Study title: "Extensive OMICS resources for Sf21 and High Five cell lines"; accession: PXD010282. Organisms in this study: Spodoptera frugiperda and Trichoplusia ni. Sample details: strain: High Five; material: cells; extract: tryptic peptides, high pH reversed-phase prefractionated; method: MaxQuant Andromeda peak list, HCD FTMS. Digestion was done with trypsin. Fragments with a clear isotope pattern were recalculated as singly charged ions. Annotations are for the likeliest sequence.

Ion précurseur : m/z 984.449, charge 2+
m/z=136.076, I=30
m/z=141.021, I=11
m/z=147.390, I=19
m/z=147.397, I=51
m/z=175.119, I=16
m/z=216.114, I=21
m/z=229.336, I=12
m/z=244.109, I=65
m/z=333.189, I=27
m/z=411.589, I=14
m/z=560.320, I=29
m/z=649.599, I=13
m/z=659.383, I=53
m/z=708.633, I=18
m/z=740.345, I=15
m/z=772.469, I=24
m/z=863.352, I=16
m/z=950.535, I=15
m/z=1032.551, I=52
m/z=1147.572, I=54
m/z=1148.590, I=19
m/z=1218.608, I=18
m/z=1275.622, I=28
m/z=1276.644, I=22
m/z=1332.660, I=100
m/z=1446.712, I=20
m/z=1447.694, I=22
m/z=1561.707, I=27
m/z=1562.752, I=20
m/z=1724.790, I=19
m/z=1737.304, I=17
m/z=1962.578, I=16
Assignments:
136.076	immonium Y
175.119	y1
216.114	a2
244.109	b2
333.189	y3
560.320	y5
659.383	y6
772.469	y7
1032.551	y9
1147.572	y10
1218.608	y11
1275.622	y12
1332.660	y13
1446.712	y14
1561.707	y15
1724.790	y16
Possible sequences:
1) GWYDNGGADMEIVNISAR (0.99)
Monoisotopic mass: 1966.8843 Da | Intensity explained: 66% | Bonds covered: 13 of 17 | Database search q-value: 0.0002 | Observed mass: 1966.883 Da